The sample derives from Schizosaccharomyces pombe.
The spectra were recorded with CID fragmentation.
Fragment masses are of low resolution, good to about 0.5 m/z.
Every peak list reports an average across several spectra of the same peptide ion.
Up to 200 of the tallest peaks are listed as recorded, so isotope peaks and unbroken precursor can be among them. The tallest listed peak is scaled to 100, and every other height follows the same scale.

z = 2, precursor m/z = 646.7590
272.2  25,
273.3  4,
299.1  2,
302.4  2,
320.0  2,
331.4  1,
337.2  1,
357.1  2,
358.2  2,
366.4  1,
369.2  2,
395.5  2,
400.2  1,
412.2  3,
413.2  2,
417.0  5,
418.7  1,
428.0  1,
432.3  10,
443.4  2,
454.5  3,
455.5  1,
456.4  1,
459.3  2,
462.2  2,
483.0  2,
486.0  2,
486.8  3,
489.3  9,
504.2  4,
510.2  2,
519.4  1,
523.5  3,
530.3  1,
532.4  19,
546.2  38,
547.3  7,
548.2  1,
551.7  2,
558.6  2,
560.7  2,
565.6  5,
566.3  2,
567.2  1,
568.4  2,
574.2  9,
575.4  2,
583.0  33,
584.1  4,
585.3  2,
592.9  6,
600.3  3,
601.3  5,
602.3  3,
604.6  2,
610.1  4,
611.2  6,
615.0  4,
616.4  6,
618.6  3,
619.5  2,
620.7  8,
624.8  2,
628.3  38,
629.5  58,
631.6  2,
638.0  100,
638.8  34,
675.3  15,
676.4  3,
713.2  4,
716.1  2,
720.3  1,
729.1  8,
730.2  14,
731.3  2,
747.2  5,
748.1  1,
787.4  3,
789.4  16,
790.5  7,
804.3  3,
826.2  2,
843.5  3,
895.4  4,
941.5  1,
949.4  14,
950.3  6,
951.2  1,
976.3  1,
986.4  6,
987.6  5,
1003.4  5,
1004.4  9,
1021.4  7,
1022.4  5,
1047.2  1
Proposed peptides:
  GATNC[+57.0215]NEGGC[+57.0215]PR (prob. 99%)
Modified residues: carbamidomethylation on C5 and carbamidomethylation on C10
Calculated mass: 1291.5034 Da
Species: Schizosaccharomyces pombe
Residues whose order the peaks leave open: G1-A2, P11-R12
Fragment matches:
272.2  y2+
432.3  y3+
489.3  y4+
504.2  b5+
532.4  y9++
546.2  y5+
547.3  y5+ isotope
583.0  y10++
600.3  b6-H2O+
601.3  b6-NH3+
638.0  precursor-H2O++
675.3  y6+
676.4  y6+ isotope
730.2  b7-NH3+
731.3  b7-NH3+ isotope
787.4  b8-NH3+
789.4  y7+
790.5  y7+ isotope
804.3  b8+
949.4  y8+
950.3  y8+ isotope
1003.4  b10-H2O+
1004.4  b10-NH3+
1021.4  b10+
1022.4  b10+ isotope